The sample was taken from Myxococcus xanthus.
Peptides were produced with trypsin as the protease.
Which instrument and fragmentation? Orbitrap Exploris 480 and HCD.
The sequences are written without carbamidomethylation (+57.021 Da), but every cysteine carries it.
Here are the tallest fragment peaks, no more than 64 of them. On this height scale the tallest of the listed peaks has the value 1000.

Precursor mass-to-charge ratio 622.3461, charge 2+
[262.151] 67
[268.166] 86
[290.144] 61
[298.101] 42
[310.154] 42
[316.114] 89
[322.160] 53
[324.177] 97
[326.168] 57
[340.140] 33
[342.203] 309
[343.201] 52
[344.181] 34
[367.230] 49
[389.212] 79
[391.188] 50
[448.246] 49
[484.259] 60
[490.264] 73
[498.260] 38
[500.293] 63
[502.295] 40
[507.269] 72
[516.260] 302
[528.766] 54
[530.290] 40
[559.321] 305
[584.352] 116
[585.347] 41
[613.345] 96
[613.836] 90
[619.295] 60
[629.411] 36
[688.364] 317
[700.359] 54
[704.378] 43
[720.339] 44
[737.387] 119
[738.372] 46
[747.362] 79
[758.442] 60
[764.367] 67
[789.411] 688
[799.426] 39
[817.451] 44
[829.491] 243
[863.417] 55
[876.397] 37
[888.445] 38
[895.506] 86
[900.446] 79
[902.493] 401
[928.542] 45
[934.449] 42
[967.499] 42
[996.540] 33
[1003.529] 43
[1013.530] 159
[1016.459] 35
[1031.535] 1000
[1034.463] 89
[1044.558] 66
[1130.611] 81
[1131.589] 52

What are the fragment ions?
- 290.144: y_2 +DR
- 389.212: y_3 +V
- 502.295: y_4 +L
- 559.321: y_5 +G
- 688.364: y_6 +E
- 789.411: y_7 +T
- 902.493: y_8 +L
- 1031.535: y_9 +E
- 1130.611: y_10 +V
- 342.203: b_3 +LVE
- 1013.530: y_9-18
- 507.269: y_9-18(2+)
- 613.345: precursor-18(2+)
- 613.836: precursor-17(2+)
- 344.181: int ELT

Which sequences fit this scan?
LVELTEGLVDR
Certainty: 0.99

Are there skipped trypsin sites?
None were missed.

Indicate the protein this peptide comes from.
TIGR02266 family protein (HNV28_12975, A0A7Y4MQS4), residues 476 to 486; number of other genes with the same peptide: 1.